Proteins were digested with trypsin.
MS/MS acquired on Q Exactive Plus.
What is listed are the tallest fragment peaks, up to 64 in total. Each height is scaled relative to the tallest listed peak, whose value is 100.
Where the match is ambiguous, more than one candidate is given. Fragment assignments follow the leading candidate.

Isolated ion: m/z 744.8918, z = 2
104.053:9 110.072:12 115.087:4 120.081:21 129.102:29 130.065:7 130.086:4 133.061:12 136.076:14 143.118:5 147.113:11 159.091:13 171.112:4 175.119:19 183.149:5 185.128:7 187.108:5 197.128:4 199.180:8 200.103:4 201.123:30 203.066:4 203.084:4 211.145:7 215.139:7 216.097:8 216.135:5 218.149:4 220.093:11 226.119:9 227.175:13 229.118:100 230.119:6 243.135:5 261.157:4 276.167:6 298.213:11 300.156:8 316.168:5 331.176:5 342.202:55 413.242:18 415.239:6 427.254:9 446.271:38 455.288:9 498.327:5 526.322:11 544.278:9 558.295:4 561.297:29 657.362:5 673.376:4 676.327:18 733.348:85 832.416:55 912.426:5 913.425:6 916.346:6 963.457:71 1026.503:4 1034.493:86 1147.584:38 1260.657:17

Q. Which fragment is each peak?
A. 175.119: y1 +R | 276.167: y2 +T | 446.271: y4 +GI | 561.297: y5 +D | 676.327: y6 +D | 733.348: y7 +G | 832.416: y8 +V | 963.457: y9 +M | 1034.493: y10 +A | 1147.584: y11 +L | 1260.657: y12 +I | 229.118: b2 +VE | 342.202: b3 +I | 455.288: b4 +L | 526.322: b5 +A | 657.362: b6 +M | 544.278: y5-NH3 | 201.123: a2 | 498.327: a5 | 143.118: internal-GI-CO | 171.112: internal-GI | 185.128: internal-LA | 197.128: internal-IT-H2O | 199.180: internal-IL-CO | 203.084: internal-AM | 215.139: internal-IT | 227.175: internal-IL | 243.135: internal-EI | 298.213: internal-ILA | 316.168: internal-LAM | 415.239: internal-LAMV | 427.254: internal-EILA | 104.053: immonium M

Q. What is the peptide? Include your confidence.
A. VEILAMVGDDGITR 99%

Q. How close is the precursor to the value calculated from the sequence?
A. The m/z should be 744.8900 in theory, so the error is +2.5 ppm.

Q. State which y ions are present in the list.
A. y1, y2, y4, y5, y6, y7, y8, y9, y10, y11 and y12.

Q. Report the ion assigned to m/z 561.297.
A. That peak, m/z 561.297, is y5: the last 5 residues (DGITR), charge 1+.

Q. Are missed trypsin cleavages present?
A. None were missed.